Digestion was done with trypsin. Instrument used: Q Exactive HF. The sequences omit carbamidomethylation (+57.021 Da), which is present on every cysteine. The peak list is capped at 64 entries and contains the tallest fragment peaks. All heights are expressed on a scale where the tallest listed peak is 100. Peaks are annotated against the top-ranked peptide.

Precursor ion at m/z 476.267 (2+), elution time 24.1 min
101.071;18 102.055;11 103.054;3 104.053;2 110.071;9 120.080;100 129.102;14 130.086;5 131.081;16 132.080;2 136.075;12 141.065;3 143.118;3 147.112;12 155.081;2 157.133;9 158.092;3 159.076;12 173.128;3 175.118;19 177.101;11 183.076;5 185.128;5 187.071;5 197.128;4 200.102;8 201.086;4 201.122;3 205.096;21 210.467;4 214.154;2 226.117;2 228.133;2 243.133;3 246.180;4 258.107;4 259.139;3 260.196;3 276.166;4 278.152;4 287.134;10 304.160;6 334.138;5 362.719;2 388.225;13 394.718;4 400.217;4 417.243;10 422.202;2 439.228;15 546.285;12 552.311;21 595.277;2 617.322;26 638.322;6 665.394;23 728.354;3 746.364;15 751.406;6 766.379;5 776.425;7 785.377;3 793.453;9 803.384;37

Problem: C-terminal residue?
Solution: Arginine, R.

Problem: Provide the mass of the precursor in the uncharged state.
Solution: 950.519 Da, where the mass equals 2 times (m/z − 1.00728).

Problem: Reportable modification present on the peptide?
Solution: No modifications to list.

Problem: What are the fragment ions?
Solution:
175.12: y1 +R
276.17: y2 +T
439.23: y3 +Y
552.31: y4 +I
665.39: y5 +L
793.45: y6 +Q
159.08: b2 +SA
287.13: b3 +Q
400.22: b4 +L
158.09: y1-NH3
422.20: y3-NH3
776.43: y6-NH3
388.23: y6-H2O++
141.07: b2-H2O
131.08: a2
259.14: a3
101.07: imm Q
136.08: imm Y

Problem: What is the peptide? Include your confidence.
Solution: SAQLIYTR
How sure: firm, 99%